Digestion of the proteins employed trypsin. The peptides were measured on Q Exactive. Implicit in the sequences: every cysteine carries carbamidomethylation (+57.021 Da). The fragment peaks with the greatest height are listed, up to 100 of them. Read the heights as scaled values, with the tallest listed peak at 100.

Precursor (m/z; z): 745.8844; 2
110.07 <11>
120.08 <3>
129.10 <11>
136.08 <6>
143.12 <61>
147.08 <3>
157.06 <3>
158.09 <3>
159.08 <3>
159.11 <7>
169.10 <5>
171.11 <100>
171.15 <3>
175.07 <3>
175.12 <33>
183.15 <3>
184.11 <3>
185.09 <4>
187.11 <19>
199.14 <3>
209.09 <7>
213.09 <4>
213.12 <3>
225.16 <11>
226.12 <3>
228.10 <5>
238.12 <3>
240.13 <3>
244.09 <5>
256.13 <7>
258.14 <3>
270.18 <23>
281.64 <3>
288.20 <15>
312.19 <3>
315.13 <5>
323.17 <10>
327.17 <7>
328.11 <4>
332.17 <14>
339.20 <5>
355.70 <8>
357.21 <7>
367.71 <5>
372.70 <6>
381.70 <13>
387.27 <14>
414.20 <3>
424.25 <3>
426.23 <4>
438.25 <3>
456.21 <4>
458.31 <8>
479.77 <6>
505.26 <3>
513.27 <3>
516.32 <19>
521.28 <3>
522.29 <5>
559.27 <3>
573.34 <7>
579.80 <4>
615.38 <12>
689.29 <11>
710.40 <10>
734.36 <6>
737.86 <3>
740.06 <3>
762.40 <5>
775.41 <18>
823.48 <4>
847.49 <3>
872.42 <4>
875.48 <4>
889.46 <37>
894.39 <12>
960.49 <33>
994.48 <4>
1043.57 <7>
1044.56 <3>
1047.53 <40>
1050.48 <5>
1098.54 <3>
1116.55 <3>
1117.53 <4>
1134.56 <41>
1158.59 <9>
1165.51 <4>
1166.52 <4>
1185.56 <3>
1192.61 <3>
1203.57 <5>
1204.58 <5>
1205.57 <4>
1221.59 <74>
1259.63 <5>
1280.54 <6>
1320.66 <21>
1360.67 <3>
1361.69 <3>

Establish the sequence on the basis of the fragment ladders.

The precursor, m/z 745.8844 with charge state 2+, has neutral mass 1489.754 Da.

y ladder, read from the C-terminal end, beginning with water plus a proton (19.018):
y1 175.12: +156.10 = R
y2 288.20: +113.08 = L/I
y3 387.27: +99.07 = V
y4 516.32: +129.05 = E
y5 615.38: +99.06 = V
y6 775.41: +160.03 = C(+57.02)
y7 889.46: +114.05 = N
y8 960.49: +71.03 = A
y9 1047.53: +87.04 = S
y10 1134.56: +87.03 = S
y11 1221.59: +87.03 = S
y12 1320.66: +99.07 = V
How far from the last y ion to MH+? 170.10 = a gap that fits A + V, or G + L/I (order open)

b ladder from the N-terminus, baseline proton = 1.007:
b2 171.11: +170.10 = a gap that fits A + V, or G + L/I (order open)
b3 270.18: +99.07 = V
b4 357.21: +87.03 = S
b? 1203.57: +846.36 = a gap of unknown composition
Last b ion to whole peptide (MH+, less water): 269.18 = a gap that fits L/I + R (order open)

From these steps alone: <170.10>VSSSANCVEVLR. L = Leu or Ile.

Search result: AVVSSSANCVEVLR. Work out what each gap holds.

170.10 Da is AV, whose residues add up to 170.106.
Whole peptide: calculated 1489.756 Da, measured 1489.754.

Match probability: 0.99
Peak identities: a2 (143.12), internal-SS-CO (147.08), internal-SS-H2O (157.06), y1-NH3 (158.09), internal-SA (159.08), internal-VS-CO (159.11), internal-VS-H2O (169.10), b2 (171.11), internal-VV-CO (171.15), internal-SS (175.07), y1 (175.12), internal-VS (187.11), internal-VV (199.14), b3 (270.18), y2 (288.20), b4-H2O (339.20), b4 (357.21), y3 (387.27), b5-H2O (426.23), b6-H2O (513.27), y4 (516.32), y10-NH3++ (559.27), y5 (615.38), y6 (775.41), y7-NH3 (872.42), y7 (889.46), y8 (960.49), y9 (1047.53), y10-H2O (1116.55), y10-NH3 (1117.53), y10 (1134.56), b12-H2O (1185.56), b12 (1203.57), b12 isotope (1204.58), y11 (1221.59), y12 (1320.66)